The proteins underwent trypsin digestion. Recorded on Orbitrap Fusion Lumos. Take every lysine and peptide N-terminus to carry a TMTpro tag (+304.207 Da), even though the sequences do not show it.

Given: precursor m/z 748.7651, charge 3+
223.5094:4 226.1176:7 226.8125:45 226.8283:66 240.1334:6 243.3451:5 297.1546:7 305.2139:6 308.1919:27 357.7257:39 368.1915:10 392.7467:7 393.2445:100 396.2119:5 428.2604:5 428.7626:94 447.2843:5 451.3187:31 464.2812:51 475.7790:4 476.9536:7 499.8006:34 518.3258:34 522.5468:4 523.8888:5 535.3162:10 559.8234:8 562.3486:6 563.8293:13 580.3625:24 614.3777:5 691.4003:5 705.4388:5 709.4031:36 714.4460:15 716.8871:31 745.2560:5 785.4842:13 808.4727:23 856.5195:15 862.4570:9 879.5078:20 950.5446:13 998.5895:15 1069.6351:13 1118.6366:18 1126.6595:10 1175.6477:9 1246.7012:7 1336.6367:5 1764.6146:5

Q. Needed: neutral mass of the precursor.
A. First m/z − 1.00728, then × 3: 2243.273 Da.

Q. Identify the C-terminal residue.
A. Lysine (K)

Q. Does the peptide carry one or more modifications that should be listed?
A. Nope.

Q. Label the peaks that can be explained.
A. 451.3187 (y1 +K); 580.3625 (y2 +E); 709.4031 (y3 +E); 808.4727 (y4 +V); 879.5078 (y5 +A); 950.5446 (y6 +A); 475.7790 (y6++); 1118.6366 (y8 +PA); 559.8234 (y8++); 1175.6477 (y9 +G); 1246.7012 (y10 +A); 447.2843 (b2 +AA); 518.3258 (b3 +A); 714.4460 (b5 +PV); 785.4842 (b6 +A); 856.5195 (b7 +A); 998.5895 (b9 +AA); 1069.6351 (b10 +A); 1126.6595 (b11 +G); 562.3486 (y2-H2O); 691.4003 (y3-H2O); 226.1176 (AGP internal); 240.1334 (AAP internal); 297.1546 (AAGP internal); 305.2139 (intact tag)

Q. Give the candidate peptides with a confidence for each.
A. AAAPVAAAAAGPAAAVEEK
Match probability: 99%